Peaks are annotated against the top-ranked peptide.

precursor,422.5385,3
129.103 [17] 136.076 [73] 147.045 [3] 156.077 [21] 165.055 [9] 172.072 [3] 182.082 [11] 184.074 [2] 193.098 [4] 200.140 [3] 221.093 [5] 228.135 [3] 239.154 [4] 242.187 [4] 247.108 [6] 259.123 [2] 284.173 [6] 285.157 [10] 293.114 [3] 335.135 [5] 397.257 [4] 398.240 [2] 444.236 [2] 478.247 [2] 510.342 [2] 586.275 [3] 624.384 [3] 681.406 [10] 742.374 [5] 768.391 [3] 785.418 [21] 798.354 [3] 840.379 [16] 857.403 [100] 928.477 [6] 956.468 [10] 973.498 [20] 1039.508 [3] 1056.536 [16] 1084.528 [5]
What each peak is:
ion	m/z
immonium Y	136.076
y1	182.082
internal-VQ-CO	200.140
internal-VQ	228.135
y2-NH3	293.114
a3	444.236
b4	586.275
b5	742.374
b6-NH3	840.379
b6	857.403
a7	928.477
b7	956.468
a8	1056.536
b8	1084.528
Best match: REWNRDVQY
How sure: fairly high
Calculated mass: 1264.5949 Da | Explained intensity: 59% | Bonds covered: 5 of 8 | Protein's organism: Homo sapiens | Order not shown by the fragments: R1-N4

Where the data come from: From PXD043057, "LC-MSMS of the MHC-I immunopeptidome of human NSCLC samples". The biological material was derived from Homo sapiens. The sample: material: lung tumor tissue; clinical group: non-small cell lung carcinoma; extract: MHC class I immunoprecipitation (W6/32), eluted peptides. Protease digestion: not performed. Acquisition was done on orbitrap.